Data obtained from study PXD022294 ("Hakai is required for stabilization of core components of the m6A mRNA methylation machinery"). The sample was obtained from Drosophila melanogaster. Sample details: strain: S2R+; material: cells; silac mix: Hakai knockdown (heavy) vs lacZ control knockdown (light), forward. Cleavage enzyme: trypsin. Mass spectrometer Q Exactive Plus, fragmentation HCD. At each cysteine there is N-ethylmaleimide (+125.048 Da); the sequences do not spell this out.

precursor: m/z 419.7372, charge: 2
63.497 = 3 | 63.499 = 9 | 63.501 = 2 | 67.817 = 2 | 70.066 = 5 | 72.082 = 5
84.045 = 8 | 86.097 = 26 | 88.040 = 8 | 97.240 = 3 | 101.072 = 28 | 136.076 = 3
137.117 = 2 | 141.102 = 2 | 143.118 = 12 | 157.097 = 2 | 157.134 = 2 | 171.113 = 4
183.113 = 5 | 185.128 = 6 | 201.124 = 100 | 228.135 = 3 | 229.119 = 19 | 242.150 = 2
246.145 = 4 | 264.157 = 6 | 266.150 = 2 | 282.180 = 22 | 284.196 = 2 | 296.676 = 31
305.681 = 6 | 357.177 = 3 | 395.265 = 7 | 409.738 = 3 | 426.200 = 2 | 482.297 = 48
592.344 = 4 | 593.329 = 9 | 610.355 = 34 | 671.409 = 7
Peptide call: DLQSLPR(+10)
Estimated confidence: almost certain, 99%
Mods: a heavy SILAC label on R7
Precursor mass error: +1.7 ppm
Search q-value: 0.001
Source protein: AT21416p (Past1, Q8T8W3)
Position in protein: 284-290
Taxon: Drosophila melanogaster
Observed mass: 837.460 Da
Peak labels:
185.128	y1
282.180	y2
395.265	y3
482.297	y4
610.355	y5
305.681	y5²⁺
229.119	b2
357.177	b3
592.344	y5-H2O
593.329	y5-NH3
296.676	y5-H2O²⁺
426.200	b4-H2O
88.040	a1
201.124	a2
242.150	int. LQ
70.066	imm(P)
84.045	imm(Q-NH3)
86.097	imm(L/I)
101.072	imm(Q)